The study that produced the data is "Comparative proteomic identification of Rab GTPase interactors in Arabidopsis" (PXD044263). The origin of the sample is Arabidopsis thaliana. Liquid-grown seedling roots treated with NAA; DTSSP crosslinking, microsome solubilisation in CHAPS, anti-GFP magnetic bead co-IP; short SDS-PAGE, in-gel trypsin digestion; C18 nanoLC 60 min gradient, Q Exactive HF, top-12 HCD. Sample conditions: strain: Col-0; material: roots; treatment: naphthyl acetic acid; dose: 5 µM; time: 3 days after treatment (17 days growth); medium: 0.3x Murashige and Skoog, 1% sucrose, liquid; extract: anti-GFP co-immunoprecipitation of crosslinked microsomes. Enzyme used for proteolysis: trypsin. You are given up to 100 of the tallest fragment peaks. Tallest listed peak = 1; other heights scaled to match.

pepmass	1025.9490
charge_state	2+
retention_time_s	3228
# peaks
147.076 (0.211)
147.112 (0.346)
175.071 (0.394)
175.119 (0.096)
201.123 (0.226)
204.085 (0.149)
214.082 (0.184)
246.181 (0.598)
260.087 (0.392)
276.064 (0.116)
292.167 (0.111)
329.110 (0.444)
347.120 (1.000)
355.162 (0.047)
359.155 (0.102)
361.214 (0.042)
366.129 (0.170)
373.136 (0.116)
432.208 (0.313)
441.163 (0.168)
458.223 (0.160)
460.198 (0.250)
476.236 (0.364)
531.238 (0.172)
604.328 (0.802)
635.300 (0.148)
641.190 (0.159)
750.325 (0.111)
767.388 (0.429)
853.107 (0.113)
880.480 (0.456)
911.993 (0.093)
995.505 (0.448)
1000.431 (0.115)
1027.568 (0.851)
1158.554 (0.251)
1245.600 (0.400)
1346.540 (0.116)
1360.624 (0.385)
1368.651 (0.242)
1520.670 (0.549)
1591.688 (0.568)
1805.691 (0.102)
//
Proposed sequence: SSGDLAC[Carbamidomethyl]DSYDLYKDDVK (0.99)
Modified residues: carbamidomethylation on C7; Elemental formula: C86H131N21O35S; Intensity explained: 78%; Observed mass: 2049.883 Da
Fragment assignments: a_2 147.076, y_1 147.112, b_2 175.071, b_3-H2O 214.082, y_2 246.181, int(SGD) 260.087, int(C[Carbamidomethyl]D) 276.064, int(YK) 292.167, b_4-H2O 329.110, b_4 347.120, int(KDD) 359.155, y_3 361.214, int(DSY) 366.129, a_5 432.208, y_4-H2O 458.223, b_5 460.198, y_4 476.236, b_6 531.238, y_5 604.328, y_6 767.388, y_7 880.480, y_8 995.505, y_9 1158.554, y_10 1245.600, y_11 1360.624, y_12 1520.670, y_13 1591.688, b_16 1805.691